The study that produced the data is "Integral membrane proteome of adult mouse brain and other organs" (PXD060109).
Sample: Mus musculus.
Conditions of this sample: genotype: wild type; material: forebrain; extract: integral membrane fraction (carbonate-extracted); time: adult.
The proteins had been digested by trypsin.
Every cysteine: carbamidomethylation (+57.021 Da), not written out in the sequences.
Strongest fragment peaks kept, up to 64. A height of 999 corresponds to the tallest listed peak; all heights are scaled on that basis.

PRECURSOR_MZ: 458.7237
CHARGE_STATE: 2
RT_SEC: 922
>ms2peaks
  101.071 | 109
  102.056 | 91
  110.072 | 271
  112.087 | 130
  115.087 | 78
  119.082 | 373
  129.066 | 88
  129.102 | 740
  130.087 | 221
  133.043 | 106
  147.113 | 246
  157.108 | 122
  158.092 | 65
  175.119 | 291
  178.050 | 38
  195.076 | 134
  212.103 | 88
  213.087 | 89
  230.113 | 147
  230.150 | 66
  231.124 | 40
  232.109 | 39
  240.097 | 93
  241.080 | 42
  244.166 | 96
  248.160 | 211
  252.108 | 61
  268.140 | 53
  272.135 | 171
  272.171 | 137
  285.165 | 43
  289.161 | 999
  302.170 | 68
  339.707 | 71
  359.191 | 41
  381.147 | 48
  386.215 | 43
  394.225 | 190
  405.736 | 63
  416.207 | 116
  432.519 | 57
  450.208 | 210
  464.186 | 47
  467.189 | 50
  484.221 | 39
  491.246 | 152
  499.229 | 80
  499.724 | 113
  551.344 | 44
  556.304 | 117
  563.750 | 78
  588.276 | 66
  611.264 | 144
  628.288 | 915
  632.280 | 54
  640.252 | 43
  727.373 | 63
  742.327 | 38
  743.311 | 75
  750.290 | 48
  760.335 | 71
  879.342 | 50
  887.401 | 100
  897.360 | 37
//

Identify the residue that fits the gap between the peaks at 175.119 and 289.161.
The spacing comes out at 114.042. That corresponds to asparagine (N), residue mass 114.043.

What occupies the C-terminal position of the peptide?
That is arginine (R).

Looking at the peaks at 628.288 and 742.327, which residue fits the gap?
Taking the difference yields 114.039, in agreement with asparagine (N), residue mass 114.043.

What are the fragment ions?
289.161 is y2 | 628.288 is b5 | 175.119 is y1 | 450.208 is prec-NH3²⁺ | 272.135 is y2-NH3 | 611.264 is b5-NH3 | 112.087 is immonium R-NH3 | 157.108 is y1-H2O | 416.207 is b3 | 101.071 is immonium Q | 743.311 is y6-NH3 | 760.335 is y6 | 158.092 is y1-NH3 | 632.280 is y5 | 268.140 is b2-NH3 | 285.165 is b2 | 484.221 is y4-NH3 | 742.327 is b6

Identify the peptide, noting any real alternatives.
RQMPDNR
Estimated confidence: 99%

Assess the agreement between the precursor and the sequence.
Theoretical m/z = 458.7245, thus error = -1.8 ppm.